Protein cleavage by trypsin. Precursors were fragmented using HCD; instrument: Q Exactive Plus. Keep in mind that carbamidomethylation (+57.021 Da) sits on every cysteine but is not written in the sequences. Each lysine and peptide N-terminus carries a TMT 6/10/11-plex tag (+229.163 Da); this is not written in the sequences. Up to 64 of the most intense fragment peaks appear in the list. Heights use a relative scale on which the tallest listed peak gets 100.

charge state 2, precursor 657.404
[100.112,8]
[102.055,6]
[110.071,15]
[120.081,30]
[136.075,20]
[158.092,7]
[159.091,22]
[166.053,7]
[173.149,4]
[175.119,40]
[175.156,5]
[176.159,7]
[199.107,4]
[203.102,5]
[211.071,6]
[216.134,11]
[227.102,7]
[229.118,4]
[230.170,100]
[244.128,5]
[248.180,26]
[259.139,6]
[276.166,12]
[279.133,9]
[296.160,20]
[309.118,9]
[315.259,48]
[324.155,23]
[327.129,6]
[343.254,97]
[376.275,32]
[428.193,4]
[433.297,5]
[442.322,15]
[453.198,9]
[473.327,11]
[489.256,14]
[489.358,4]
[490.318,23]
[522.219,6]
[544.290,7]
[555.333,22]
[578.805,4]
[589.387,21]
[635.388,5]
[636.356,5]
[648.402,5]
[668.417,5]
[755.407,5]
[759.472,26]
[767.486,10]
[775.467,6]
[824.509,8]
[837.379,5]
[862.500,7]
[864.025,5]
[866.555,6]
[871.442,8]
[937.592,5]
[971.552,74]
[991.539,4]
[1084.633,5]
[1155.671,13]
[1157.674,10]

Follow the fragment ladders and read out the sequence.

Charge 2+ and m/z 657.404 put the neutral mass of the precursor at 1312.793 Da.

y ions: C-terminus first, starting mass water plus a proton (19.018):
y1 175.119: +156.101 = R
y2 276.166: +101.047 = T
y? 759.472: +483.306 = a gap (residues unknown)
y? 971.552: +212.080 = a gap that may be D + P (this step gives no order)
Mass difference, last y ion to MH+: 342.25 = L/I with the terminal +229.16

b ladder from the N-terminus, baseline proton = 1.007:
b1 343.254: +342.247 = L/I with the terminal +229.16
b3 555.333: +212.079 = a gap that may be D + P (this step gives no order)
b4 668.417: +113.084 = L/I
b5 767.486: +99.069 = V
b6 866.555: +99.069 = V
b7 937.592: +71.037 = A
(MH+ - H2O) less the final b ion: 358.20 = a gap (residues unknown)

Between the cleavages of b 937.592 and y 276.166, by the precursor mass: 101.05 = T

Result: L<212.079>LVVATTR, incomplete where a mass is shown. Leu and Ile weigh the same, so both are written L.

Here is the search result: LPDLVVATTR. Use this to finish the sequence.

PD accounts for the 212.079 gap (calc. 212.080).
Total: 1312.792 Da calculated, 1312.793 Da from the precursor.

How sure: 0.99
Assignments: y1-NH3 158.09, y1 175.12, intact tag 230.17, y2-NH3 259.14, y2 276.17, a1 315.26, b1 343.25, b3 555.33, precursor-H2O^2 648.40, b4 668.42, y7 759.47, b5 767.49, b6 866.56, b7 937.59, y9 971.55